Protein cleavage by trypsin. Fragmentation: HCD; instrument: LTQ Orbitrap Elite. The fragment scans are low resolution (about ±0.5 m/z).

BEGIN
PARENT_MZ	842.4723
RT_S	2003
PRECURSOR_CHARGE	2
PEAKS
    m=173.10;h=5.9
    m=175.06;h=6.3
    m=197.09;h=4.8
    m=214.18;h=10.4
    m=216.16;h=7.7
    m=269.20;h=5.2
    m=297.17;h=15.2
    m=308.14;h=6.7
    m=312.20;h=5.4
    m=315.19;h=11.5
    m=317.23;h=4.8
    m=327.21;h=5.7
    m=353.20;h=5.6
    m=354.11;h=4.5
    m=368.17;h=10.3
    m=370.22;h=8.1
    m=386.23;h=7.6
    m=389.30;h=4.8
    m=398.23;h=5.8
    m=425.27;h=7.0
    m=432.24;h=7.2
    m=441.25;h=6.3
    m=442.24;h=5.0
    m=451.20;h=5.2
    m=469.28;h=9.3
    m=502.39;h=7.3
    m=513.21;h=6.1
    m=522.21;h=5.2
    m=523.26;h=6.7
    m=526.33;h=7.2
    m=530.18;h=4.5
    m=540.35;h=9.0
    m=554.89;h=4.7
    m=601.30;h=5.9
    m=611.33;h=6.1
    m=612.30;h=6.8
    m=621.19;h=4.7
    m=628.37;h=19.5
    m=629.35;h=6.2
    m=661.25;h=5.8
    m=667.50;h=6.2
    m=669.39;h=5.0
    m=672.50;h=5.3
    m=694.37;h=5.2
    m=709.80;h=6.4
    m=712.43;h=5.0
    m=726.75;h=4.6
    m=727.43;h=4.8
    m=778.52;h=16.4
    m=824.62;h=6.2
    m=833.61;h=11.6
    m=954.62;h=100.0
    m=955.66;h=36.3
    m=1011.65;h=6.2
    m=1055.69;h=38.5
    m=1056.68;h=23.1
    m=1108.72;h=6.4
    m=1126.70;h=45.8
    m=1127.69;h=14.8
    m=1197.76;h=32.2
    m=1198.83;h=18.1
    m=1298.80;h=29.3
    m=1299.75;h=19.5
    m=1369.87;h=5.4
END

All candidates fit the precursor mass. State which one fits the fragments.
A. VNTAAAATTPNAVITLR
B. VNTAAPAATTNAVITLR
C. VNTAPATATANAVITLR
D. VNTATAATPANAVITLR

The answer is D. Series b and y, matched ions: 11 for A, 11 for B, 11 for C and 15 for D.

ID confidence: 0.99
Fragment annotation: 175.06 y1; 197.09 b2-NH3; 214.18 b2; 297.17 b3-H2O; 315.19 b3; 368.17 b4-H2O; 386.23 b4; 389.30 y3; 469.28 b5-H2O; 502.39 y4; 540.35 b6-H2O; 611.33 b7-H2O; 612.30 b7-NH3; 629.35 b7; 672.50 y6; 712.43 b8-H2O; 833.61 prec-H2O 2+; 954.62 y9; 955.66 y9 isotope; 1055.69 y10; 1056.68 y10 isotope; 1108.72 y11-H2O; 1126.70 y11; 1127.69 y11 isotope; 1197.76 y12; 1198.83 y12 isotope; 1298.80 y13; 1299.75 y13 isotope; 1369.87 y14